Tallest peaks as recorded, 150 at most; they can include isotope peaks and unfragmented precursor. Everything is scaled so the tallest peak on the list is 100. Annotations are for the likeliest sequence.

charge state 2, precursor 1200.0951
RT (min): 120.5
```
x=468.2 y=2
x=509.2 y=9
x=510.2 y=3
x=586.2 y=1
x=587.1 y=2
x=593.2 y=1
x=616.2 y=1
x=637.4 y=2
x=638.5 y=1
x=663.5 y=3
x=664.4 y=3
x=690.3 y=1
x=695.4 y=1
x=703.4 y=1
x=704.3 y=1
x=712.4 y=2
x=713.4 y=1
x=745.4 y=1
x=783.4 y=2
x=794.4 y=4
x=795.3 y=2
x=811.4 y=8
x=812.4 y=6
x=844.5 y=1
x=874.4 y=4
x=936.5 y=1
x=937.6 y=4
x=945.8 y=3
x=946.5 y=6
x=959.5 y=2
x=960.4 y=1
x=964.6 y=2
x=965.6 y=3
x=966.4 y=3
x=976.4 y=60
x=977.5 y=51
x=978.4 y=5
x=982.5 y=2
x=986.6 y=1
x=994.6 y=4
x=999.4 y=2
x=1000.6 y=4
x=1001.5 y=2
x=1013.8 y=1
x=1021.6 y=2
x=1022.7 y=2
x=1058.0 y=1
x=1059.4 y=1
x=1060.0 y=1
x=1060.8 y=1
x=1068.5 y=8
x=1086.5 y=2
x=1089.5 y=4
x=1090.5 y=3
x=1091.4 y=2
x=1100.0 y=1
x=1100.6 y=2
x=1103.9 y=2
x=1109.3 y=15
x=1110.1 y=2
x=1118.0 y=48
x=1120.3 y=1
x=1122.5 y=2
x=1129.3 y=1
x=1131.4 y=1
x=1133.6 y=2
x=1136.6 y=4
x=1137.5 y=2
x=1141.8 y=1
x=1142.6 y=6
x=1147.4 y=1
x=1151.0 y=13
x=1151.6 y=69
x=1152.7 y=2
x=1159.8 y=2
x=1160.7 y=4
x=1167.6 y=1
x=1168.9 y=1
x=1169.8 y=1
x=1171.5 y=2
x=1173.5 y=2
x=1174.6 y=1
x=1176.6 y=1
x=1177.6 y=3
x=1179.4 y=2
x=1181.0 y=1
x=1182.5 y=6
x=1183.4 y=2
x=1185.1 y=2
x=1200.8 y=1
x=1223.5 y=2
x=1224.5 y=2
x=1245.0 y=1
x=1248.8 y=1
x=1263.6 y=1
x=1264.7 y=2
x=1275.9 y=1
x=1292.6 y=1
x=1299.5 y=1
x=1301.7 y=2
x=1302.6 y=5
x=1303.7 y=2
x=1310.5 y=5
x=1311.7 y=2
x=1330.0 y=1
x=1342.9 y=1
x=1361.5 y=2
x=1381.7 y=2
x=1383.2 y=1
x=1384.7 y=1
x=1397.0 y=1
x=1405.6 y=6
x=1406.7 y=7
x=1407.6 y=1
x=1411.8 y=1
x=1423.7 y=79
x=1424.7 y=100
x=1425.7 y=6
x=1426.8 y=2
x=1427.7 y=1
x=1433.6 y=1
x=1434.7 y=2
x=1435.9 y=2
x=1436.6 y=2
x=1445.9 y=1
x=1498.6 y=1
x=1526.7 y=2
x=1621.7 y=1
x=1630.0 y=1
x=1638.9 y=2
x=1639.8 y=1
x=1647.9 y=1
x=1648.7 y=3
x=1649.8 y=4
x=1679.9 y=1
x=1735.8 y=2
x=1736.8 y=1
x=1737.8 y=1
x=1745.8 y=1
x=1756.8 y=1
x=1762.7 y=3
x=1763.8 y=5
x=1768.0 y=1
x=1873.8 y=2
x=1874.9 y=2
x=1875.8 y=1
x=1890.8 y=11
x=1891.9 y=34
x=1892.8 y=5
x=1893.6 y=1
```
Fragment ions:
509.2 y4
510.2 y4 isotope
637.4 y5
638.5 y5 isotope
874.4 b6
959.5 y8-NH3
960.4 y8-NH3 isotope
976.4 y8
1021.6 b7
1022.7 b7 isotope
1089.5 y9
1090.5 y9 isotope
1136.6 b8
1137.5 b8 isotope
1223.5 b9
1224.5 b9 isotope
1310.5 b10
1311.7 b10 isotope
1405.6 b11-H2O
1423.7 b11
1648.7 b13
1762.7 b14
1890.8 b15
Possible peptides: {"[TMT6plex]-LEDGTEFDSSLPQNQPFVF": "near certain"}
PTMs: a TMT 6/10/11-plex tag on the N-terminus | Precursor error: +9.4 ppm | Explained intensity: 27% | Bond coverage: 9 of 18 | Protein: Peptidyl-prolyl cis-trans isomerase FKBP2 (FKBP2, P26885) | Protein positions: 60-78 | Protein's organism: Homo sapiens | Precursor neutral mass: 2398.176 Da | Stretches of unproven order: L1-E6, P12-Q13, P16-F19

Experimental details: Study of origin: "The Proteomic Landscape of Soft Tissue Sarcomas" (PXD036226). The material is from Homo sapiens. Recorded for this sample: material: formalin-fixed paraffin-embedded tumour tissue; clinical group: soft tissue sarcoma; mixed: 10 sarcoma patient samples plus pooled reference; fraction: high-pH fraction 05. Digestion was done with trypsin. Spectra from Orbitrap Fusion Lumos, fragmentation method CID. The fragment scans are low resolution (about ±0.5 m/z).